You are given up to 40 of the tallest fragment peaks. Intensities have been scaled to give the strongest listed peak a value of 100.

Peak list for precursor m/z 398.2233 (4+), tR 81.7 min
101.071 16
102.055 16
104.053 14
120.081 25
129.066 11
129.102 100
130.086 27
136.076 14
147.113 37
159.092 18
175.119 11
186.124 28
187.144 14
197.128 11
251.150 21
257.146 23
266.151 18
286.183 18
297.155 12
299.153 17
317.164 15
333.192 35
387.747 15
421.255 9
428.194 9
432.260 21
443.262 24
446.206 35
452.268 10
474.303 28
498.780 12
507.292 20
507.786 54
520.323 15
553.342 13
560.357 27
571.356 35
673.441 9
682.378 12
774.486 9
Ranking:
  GKMELQETIKVWK - 99%
Modifications: none | Precursor mass error: -0.4 ppm | Share of listed intensity explained: 65% | Bond coverage: 10 of 12 | Protein match: NADH dehydrogenase [ubiquinone] 1 alpha subcomplex subunit 6 (Ndufa6, Q9CQZ5) | Residues: 89-101 | Observed mass: 1588.864 Da | Stretches of unproven order: G1-K2, L5-Q6
Fragment assignments: 101.071: Imm-Q, 102.055: Imm-E, 104.053: Imm-M, 129.102: y1-H2O, 130.086: y1-NH3, 147.113: y1, 159.092: Imm-W, 186.124: b2, 299.153: b3-H2O, 317.164: b3, 333.192: y2, 387.747: y6++, 428.194: b4-H2O, 432.260: y3, 443.262: y7-H2O++, 446.206: b4, 452.268: y7++, 507.292: y8-H2O++, 507.786: y8-NH3++, 560.357: y4, 673.441: y5, 774.486: y6

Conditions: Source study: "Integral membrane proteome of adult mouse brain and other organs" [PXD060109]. The sample material stems from Mus musculus. Sample conditions: genotype: wild type; material: heart; extract: integral membrane fraction (carbonate-extracted); time: adult. Proteins were digested with trypsin.